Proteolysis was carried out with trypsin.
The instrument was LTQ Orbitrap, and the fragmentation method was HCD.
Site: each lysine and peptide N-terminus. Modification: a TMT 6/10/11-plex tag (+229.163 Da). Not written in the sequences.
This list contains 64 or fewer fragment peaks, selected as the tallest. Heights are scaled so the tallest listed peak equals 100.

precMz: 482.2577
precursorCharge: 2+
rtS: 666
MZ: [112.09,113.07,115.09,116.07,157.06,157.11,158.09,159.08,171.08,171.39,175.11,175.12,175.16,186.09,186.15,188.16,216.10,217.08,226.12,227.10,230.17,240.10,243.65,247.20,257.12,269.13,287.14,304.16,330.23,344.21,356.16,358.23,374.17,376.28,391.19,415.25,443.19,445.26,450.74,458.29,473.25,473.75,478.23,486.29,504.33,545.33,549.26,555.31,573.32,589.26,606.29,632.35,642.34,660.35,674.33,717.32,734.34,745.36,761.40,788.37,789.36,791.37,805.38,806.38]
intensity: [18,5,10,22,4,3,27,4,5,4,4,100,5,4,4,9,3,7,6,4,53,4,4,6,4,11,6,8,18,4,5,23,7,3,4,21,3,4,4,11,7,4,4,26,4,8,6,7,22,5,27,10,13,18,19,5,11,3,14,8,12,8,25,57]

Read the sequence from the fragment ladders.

Given a precursor m/z of 482.2577 and a charge of 2+, the neutral mass equals 962.501 Da.

Starting from water plus a proton (19.018), the y series reads from the C-terminus:
y1 175.12: +156.10 = R
y2 304.16: +129.04 = E
y3 391.19: +87.03 = S
y4 478.23: +87.04 = S
y5 549.26: +71.03 = A
y6 606.29: +57.03 = G
What remains between the final y ion and the whole peptide (MH+)? 357.22 = Q with the terminal +229.16

From the N-terminus, the b series, with one proton (1.007) as its origin:
b1 358.23: +357.22 = Q with the terminal +229.16
b2 415.25: +57.02 = G
b3 486.29: +71.04 = A
b4 573.32: +87.03 = S
b5 660.35: +87.03 = S
What is left from the last b ion to MH+ less water: 285.15 = a gap that fits E + R, or V + W (order open)

The matching peptide is QGASSER; 962.498 Da is its calculated mass.

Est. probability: 0.99
What each peak is: 175.12 y1, 304.16 y2, 391.19 y3, 478.23 y4, 549.26 y5, 606.29 y6, 358.23 b1, 415.25 b2, 486.29 b3, 573.32 b4, 660.35 b5, 157.11 y1-H2O, 158.09 y1-NH3, 287.14 y2-NH3, 374.17 y3-NH3, 589.26 y6-NH3, 555.31 b4-H2O, 642.34 b5-H2O, 330.23 a1, 458.29 a3, 545.33 a4, 473.25 precursor-H2O++, 473.75 precursor-NH3++, 159.08 AS internal, 216.10 GAS internal, 217.08 SE internal, 112.09 immonium R-NH3, 230.17 whole tag